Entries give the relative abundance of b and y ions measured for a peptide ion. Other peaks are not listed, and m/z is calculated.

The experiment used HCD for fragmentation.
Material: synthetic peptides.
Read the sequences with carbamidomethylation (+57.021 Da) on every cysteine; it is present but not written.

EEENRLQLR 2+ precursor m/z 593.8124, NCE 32
175.119 87 y_1
259.092 17 b_2
288.203 21 y_2
343.227 4 y_5 2+
386.185 1 b_6 2+
388.135 3 b_3
400.248 100 y_6 2+
416.262 28 y_3
450.215 2 b_7 2+
464.770 57 y_7 2+
529.291 49 y_8 2+
658.279 11 b_5
771.363 8 b_6
899.422 23 b_7
1012.506 23 b_8

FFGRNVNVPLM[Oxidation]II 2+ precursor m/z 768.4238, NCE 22
245.186 10 y_2
295.144 1 b_2
392.221 11 y_3
467.748 2 b_8 2+
516.275 3 b_9 2+
572.817 9 b_10 2+
602.358 85 y_5
646.334 60 b_11 2+
701.427 6 y_6
702.876 36 b_12 2+
721.378 5 b_6
815.470 2 y_7
835.421 8 b_7
934.489 100 b_8
1144.626 9 b_10
1241.703 2 y_11
1291.662 9 b_11

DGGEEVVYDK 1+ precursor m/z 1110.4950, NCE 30
147.113 9 y_1
230.077 7 b_3
262.140 24 y_2
359.120 29 b_4
425.203 78 y_3
488.162 85 b_5
524.271 69 y_4
587.231 100 b_6
623.340 26 y_5
686.299 34 b_7
752.383 14 y_6
849.362 9 b_8
995.468 16 y_9

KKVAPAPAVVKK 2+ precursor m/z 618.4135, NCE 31
147.113 10 y_1
257.197 37 b_2
275.208 16 y_2
356.266 32 b_3
427.303 54 b_4
545.361 15 b_11 2+
554.366 56 y_11 2+
641.434 10 y_6
809.524 100 y_8
862.551 26 b_9
880.561 61 y_9
961.619 34 b_10
979.630 86 y_10
1089.714 9 b_11
1107.725 15 y_11

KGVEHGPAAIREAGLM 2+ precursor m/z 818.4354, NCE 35
150.058 5 y_1
186.124 5 b_2
263.142 3 y_2
285.192 10 b_3
414.235 19 b_4
424.225 3 b_9 2+
480.767 3 b_10 2+
551.294 41 b_5
558.817 3 b_11 2+
608.315 17 b_6
611.822 28 y_12 2+
623.339 5 b_12 2+
658.857 9 b_13 2+
676.345 14 y_6
687.368 10 b_14 2+
725.877 5 y_14 2+
743.910 17 b_15 2+
754.388 21 y_15 2+
776.405 3 b_8
789.429 9 y_7
847.442 5 b_9
860.466 10 y_8
931.503 3 y_9
960.526 3 b_10
1028.556 57 y_10
1085.577 100 y_11
1222.636 36 y_12
1351.679 9 y_13

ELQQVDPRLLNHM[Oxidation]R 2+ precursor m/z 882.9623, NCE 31
175.119 3 y_1
371.193 1 b_3
499.251 2 b_4
526.793 100 y_8 2+
598.320 2 b_5
713.346 7 b_6
818.441 2 y_13 2+
1052.578 7 y_8

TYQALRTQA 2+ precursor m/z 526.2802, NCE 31
218.114 1 y_2
265.118 26 b_2
319.161 1 y_3
393.177 10 b_3
394.225 4 y_7 2+
464.214 5 b_4
475.262 14 y_4
475.756 3 y_8 2+
588.346 22 y_5
659.383 64 y_6
733.399 4 b_6
787.442 100 y_7
834.447 3 b_7
950.505 3 y_8

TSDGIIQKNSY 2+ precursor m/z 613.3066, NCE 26
182.081 26 y_1
189.087 37 b_2
269.113 29 y_2
304.114 16 b_3
361.135 42 b_4
376.701 2 y_6 2+
383.156 6 y_3
474.219 47 b_5
479.254 6 b_9 2+
511.251 50 y_4
519.267 3 y_9 2+
522.770 23 b_10 2+
562.783 2 y_10 2+
587.304 15 b_6
639.310 49 y_5
715.362 7 b_7
752.394 100 y_6
843.457 5 b_8
865.478 8 y_7
922.499 20 y_8
957.500 16 b_9
1037.526 29 y_9
1044.532 14 b_10
1124.558 5 y_10

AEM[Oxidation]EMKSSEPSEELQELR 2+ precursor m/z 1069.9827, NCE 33
175.119 16 y_1
201.087 10 b_2
288.203 16 y_2
348.122 18 b_3
417.246 4 y_3
477.165 32 b_4
545.304 8 y_4
608.205 12 b_5
658.388 12 y_5
766.384 9 y_13 2+
787.431 11 y_6
823.332 10 b_7
831.904 5 y_14 2+
916.473 3 y_7
969.943 9 y_16 2+
1039.407 8 b_9
1100.558 100 y_9
1229.601 18 y_10
1316.633 31 y_11
1403.665 56 y_12
1531.760 17 y_13
1662.800 3 y_14